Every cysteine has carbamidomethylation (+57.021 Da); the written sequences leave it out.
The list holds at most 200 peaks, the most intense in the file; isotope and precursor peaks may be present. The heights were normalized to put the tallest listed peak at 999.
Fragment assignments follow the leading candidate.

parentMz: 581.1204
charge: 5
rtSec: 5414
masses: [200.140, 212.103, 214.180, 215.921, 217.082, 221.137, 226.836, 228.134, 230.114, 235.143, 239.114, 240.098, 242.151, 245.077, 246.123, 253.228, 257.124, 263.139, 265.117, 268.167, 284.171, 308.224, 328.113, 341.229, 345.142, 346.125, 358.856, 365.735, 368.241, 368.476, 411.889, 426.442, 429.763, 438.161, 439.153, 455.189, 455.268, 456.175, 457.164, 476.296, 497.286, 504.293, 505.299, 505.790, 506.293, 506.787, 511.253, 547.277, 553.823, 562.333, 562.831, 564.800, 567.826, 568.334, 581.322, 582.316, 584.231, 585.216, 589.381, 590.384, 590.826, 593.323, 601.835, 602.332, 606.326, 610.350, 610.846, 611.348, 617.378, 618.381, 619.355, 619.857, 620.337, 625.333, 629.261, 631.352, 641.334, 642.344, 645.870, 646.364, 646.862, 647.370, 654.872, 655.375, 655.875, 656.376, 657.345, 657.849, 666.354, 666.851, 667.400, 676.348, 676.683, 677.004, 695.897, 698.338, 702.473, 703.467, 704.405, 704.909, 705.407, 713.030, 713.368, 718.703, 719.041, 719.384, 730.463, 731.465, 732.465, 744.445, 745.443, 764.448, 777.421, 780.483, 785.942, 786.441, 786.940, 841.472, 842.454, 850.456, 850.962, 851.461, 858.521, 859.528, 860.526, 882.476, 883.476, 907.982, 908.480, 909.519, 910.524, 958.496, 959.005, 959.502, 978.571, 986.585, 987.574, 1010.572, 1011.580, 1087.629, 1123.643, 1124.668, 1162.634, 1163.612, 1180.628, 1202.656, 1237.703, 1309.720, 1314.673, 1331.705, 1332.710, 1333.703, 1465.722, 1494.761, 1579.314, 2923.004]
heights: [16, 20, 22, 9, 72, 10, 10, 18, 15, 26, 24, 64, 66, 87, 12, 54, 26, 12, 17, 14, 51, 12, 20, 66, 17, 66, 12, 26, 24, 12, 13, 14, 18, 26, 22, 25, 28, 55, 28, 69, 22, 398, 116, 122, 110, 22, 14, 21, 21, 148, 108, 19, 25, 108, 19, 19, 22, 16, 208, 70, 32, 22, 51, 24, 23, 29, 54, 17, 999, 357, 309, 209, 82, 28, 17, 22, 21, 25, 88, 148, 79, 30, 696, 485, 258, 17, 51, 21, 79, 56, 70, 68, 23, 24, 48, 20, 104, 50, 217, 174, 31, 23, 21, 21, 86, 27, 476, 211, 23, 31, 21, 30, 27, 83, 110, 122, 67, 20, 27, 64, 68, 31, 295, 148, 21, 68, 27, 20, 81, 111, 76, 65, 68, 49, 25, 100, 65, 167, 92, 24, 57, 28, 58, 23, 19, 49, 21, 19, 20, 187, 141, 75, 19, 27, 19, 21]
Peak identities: 284.171 [y2 +HK]; 568.334 [y4 +RQ]; 667.400 [y5 +V]; 780.483 [y6 +L]; 909.519 [y7 +E]; 455.268 [y7²⁺]; 1010.572 [y8 +T]; 505.790 [y8²⁺]; 562.333 [y9²⁺ +L]; 1237.703 [y10 +N]; 619.355 [y10²⁺]; 654.872 [y11²⁺ +A]; 704.405 [y12²⁺ +V]; 785.942 [y13²⁺ +Y]; 850.456 [y14²⁺ +E]; 907.982 [y15²⁺ +D]; 958.496 [y16²⁺ +T]; 341.229 [b3 +RLA]; 504.293 [b4 +Y]; 617.378 [b5 +L]; 730.463 [b6 +L]; 365.735 [b6²⁺]; 858.521 [b7 +Q]; 429.763 [b7²⁺]; 986.585 [b8 +Q]; 1087.629 [b9 +T]; 1202.656 [b10 +D]; 601.835 [b10²⁺]; 1331.705 [b11 +E]; 666.354 [b11²⁺]; 1494.761 [b12 +Y]; 1309.720 [b22²⁺]; 553.823 [y9-NH3²⁺]; 610.350 [y10-H2O²⁺]; 610.846 [y10-NH3²⁺]; 645.870 [y11-H2O²⁺]; 646.364 [y11-NH3²⁺]; 695.897 [y12-NH3²⁺]; 777.421 [y13-NH3²⁺]; 593.323 [b10-NH3²⁺]; 1314.673 [b11-NH3]; 657.345 [b11-H2O²⁺]; 476.296 [a4]; 589.381 [a5]; 200.140 [internal-NL-CO]; 212.103 [internal-QT-H2O]; 217.082 [internal-TD]; 228.134 [internal-NL]; 230.114 [internal-QT]; 235.143 [internal-YV-CO]; 242.151 [internal-LQ]; 245.077 [internal-DE]; 257.124 [internal-QQ]; 263.139 [internal-YV]; 328.113 [internal-TDE-H2O]; 345.142 [internal-QTD]; 346.125 [internal-TDE]; 505.299 [b4 M+1]; 506.293 [y8²⁺ M+1]; 562.831 [y9²⁺ M+1]; 590.384 [a5 M+1]; 602.332 [b10²⁺ M+1]; 611.348 [y10-NH3²⁺ M+1]; 618.381 [b5 M+1]; 619.857 [y10²⁺ M+1]; 646.862 [y11-NH3²⁺ M+1]; 655.375 [y11²⁺ M+1]; 655.875 [y11²⁺ M+2]; 656.376 [y11²⁺ M+3]; 657.849 [b11-H2O²⁺ M+1]; 666.851 [b11²⁺ M+1]; 704.909 [y12²⁺ M+1]; 705.407 [y12²⁺ M+2]; 731.465 [b6 M+1]; 732.465 [b6 M+2]; 786.441 [y13²⁺ M+1]; 786.940 [y13²⁺ M+2]; 850.962 [y14²⁺ M+1]; 851.461 [y14²⁺ M+2]; 859.528 [b7 M+1]; 860.526 [b7 M+2]; 910.524 [y7 M+1]; 959.005 [y16²⁺ M+1]; 959.502 [y16²⁺ M+2]; 1011.580 [y8 M+1]; 1332.710 [b11 M+1]; 1333.703 [b11 M+2]
Peptide: RLAYLLQQTDEYVANLTELVRQHK
Certainty: secure
PTMs: none; Calculated mass: 2900.5508 Da; Protein: SWI/SNF-related matrix-associated actin-dependent regulator of chromatin subfamily A member 4 (SMARCA4, P51532); Protein's organism: Homo sapiens; Order taken from the database: R1-A3, R21-Q22, H23-K24

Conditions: This one is from Homo sapiens. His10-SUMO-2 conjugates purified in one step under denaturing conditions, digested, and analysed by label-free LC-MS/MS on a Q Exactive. Conditions of this sample: strain: U2OS; treatment: hydroxyurea; time: 24 h; extract: His10-SUMO-2 conjugate purification (denaturing). The protein sample was treated with trypsin for digestion. Fragmentation method: HCD.